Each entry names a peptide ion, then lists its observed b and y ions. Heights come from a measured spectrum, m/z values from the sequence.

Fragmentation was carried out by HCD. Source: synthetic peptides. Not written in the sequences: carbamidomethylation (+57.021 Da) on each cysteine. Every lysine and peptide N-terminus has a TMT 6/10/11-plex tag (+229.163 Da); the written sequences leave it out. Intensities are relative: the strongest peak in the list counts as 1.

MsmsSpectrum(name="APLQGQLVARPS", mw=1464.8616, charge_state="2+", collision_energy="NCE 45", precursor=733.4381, mz=[203.103,301.207,359.204,398.260,430.241,511.344,529.309,639.403,642.393,696.424,824.483,827.473,937.567,955.532,1036.635,1068.616,1165.669], RelativeIntensity=[0.470,1.000,0.090,0.200,0.120,0.450,0.090,0.230,0.090,0.150,0.330,0.130,0.120,0.070,0.030,0.070,0.200], ion=["y2","b1","y3","b2","y4","b3","y5","b4","y6","b5","b6","y8","b7","y9","b8","y10","y11"])

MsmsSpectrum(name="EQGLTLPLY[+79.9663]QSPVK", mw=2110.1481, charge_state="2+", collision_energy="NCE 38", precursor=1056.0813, mz=[359.213,376.276,475.344,487.271,544.293,572.397,620.831,657.377,659.429,758.425,787.488,871.509,968.561,1030.517,1081.646,1240.654,1324.675,1353.738,1452.734,1454.786,1539.766,1624.891,1735.887], RelativeIntensity=[0.370,0.890,0.050,0.280,0.330,1.000,0.040,0.480,0.470,0.840,0.130,0.770,0.030,0.100,0.090,0.510,0.040,0.070,0.040,0.050,0.020,0.020,0.030], ion=["b1","y1","y2","b2","b3","y3","y8²⁺","b4","y4","b5","y5","b6","b7","y6","b8","y8","b9","y9","b10","y10","b11","y12","b13"])

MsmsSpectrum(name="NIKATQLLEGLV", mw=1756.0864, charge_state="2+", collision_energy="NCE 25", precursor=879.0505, mz=[457.297,530.318,557.853,614.395,670.937,735.458,763.969,814.555,820.511,885.592,986.640,1114.698,1227.782,1300.804,1340.867], RelativeIntensity=[0.010,0.010,0.040,0.130,0.270,0.520,0.460,0.010,1.000,0.010,0.010,0.020,0.030,0.010,0.020], ion=["b2","y5","b6²⁺","b7²⁺","b8²⁺","b9²⁺","b10²⁺","b3","b11²⁺","b4","b5","b6","b7","y10","b8"])

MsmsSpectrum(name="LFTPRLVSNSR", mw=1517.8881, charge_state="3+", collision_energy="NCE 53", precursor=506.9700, mz=[175.119,262.151,343.254,376.194,416.243,422.766,463.226,464.770,479.308,490.323,562.294,572.358,591.370,675.378], RelativeIntensity=[0.510,0.110,1.000,0.060,0.020,0.150,0.260,0.020,0.010,0.530,0.200,0.010,0.240,0.140], ion=["y1","y2","b1","y3","y7²⁺","b5²⁺","y4","y8²⁺","b6²⁺","b2","y5","b8²⁺","b3","y6"])

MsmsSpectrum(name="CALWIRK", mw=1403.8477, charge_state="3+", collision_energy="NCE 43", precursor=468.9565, mz=[266.692,323.234,376.276,390.201,416.274,461.238,472.816,508.334,532.377,574.322,645.461,760.401,831.540,873.485,944.624,1015.661], RelativeIntensity=[0.030,0.050,0.640,0.650,0.040,1.000,0.030,0.100,0.030,0.960,0.010,0.210,0.030,0.050,0.010,0.020], ion=["y2²⁺","y3²⁺","y1","b1","y4²⁺","b2","y5²⁺","y6²⁺","y2","b3","y3","b4","y4","b5","y5","y6"])

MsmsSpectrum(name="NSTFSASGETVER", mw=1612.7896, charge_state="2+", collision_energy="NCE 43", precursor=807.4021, mz=[175.119,304.162,344.213,389.190,431.245,504.278,532.293,633.320,679.361,690.342,766.393,777.374,837.430,848.411,924.462,935.443,981.484,1082.511,1110.526,1183.559,1211.574,1270.591,1310.643], RelativeIntensity=[1.000,0.120,0.570,0.010,0.320,0.470,0.380,0.040,0.290,0.100,0.320,0.120,0.210,0.100,0.140,0.150,0.110,0.180,0.150,0.100,0.060,0.110,0.010], ion=["y1","y2","b1","y7²⁺","b2","y4","b3","y5","b4","y6","b5","y7","b6","y8","b7","y9","b8","y10","b9","y11","b10","y12","b11"])

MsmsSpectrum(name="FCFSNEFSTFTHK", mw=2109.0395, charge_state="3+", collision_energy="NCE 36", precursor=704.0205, mz=[257.171,307.695,376.276,377.239,381.229,431.753,475.269,513.335,537.269,548.803,614.382,684.338,761.451,771.370,862.498,867.411,867.893,885.413,949.530,1014.455,1096.599,1161.524,1248.556,1349.603,1496.672,1597.719], RelativeIntensity=[0.430,0.200,0.770,0.070,0.090,0.060,0.050,0.780,0.310,0.030,0.690,0.380,0.380,0.370,0.250,0.060,0.020,0.610,0.320,1.000,0.090,0.240,0.150,0.100,0.020,0.020], ion=["y2²⁺","y3²⁺","y1","b1","y4²⁺","y5²⁺","y6²⁺","y2","b2","y7²⁺","y3","b3","y4","b4","y5","y12²⁺","b12²⁺","b5","y6","b6","y7","b7","b8","b9","b10","b11"])

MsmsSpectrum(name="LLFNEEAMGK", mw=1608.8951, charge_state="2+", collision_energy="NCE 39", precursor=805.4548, mz=[343.254,376.276,433.297,456.338,504.255,564.338,603.407,635.375,717.450,764.417,846.492,893.460,975.535,1007.503,1046.572,1154.571,1177.612,1234.634,1267.655], RelativeIntensity=[1.000,0.220,0.430,0.600,0.010,0.270,0.220,0.280,0.130,0.150,0.130,0.090,0.160,0.130,0.130,0.140,0.050,0.020,0.100], ion=["b1","y1","y2","b2","y7²⁺","y3","b3","y4","b4","y5","b5","y6","b6","y7","b7","y8","b8","b9","y9"])

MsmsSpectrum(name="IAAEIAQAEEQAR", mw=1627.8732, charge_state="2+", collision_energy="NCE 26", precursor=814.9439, mz=[175.119,246.156,343.254,374.215,414.291,485.328,503.257,614.371,632.300,703.337,727.455,798.492,831.396,902.433,926.551,997.588,1015.517,1126.631,1144.559,1215.596,1255.673,1286.634,1383.732,1454.769], RelativeIntensity=[0.200,0.030,1.000,0.200,0.350,0.210,0.260,0.450,0.060,0.140,0.350,0.270,0.170,0.420,0.210,0.140,0.300,0.250,0.230,0.300,0.200,0.880,0.050,0.140], ion=["y1","y2","b1","y3","b2","b3","y4","b4","y5","y6","b5","b6","y7","y8","b7","b8","y9","b9","y10","y11","b10","y12","b11","b12"])

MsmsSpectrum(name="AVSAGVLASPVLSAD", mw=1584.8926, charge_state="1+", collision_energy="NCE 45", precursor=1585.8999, mz=[205.082,301.207,400.276,487.308,558.345,615.366,714.435,827.519,898.556], RelativeIntensity=[0.020,1.000,0.520,0.570,0.410,1.000,0.240,0.080,0.020], ion=["y2","b1","b2","b3","b4","b5","b6","b7","b8"])